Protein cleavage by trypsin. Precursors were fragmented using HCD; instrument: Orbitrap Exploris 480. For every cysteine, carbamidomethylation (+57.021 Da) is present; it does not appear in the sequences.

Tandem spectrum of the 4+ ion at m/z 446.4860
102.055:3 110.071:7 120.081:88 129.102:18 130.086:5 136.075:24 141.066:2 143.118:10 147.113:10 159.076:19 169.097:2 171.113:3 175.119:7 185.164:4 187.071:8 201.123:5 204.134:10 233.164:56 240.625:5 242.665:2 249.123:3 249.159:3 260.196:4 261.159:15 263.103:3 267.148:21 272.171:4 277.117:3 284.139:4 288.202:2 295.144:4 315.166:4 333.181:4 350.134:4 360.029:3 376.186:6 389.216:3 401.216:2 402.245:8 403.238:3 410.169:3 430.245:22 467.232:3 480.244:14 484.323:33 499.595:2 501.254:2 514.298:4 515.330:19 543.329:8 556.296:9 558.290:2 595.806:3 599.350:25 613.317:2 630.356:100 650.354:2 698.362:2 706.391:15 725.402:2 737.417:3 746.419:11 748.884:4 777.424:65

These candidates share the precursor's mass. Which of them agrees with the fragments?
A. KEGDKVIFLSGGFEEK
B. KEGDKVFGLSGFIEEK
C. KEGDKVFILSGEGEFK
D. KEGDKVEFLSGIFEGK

D. Matches among the b and y ions: 4 for A, 5 for B, 6 for C and 10 for D.

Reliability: very high
Identified fragments: 147.113 y1, 204.134 y2, 333.181 y3, 480.244 y4, 240.625 y4^2+, 650.354 y6, 315.166 b3, 558.290 b5, 467.232 b8^2+, 595.806 b11^2+, 129.102 y1-H2O, 130.086 y1-NH3, 376.186 internal VEF, 102.055 imm. E, 120.081 imm. F
Looks chimeric with: FFDPVLR (2+), giving 175.119 y1, 288.202 y2, 295.144 b2, 410.169 b3, 484.323 y4, 599.350 y5, 746.419 y6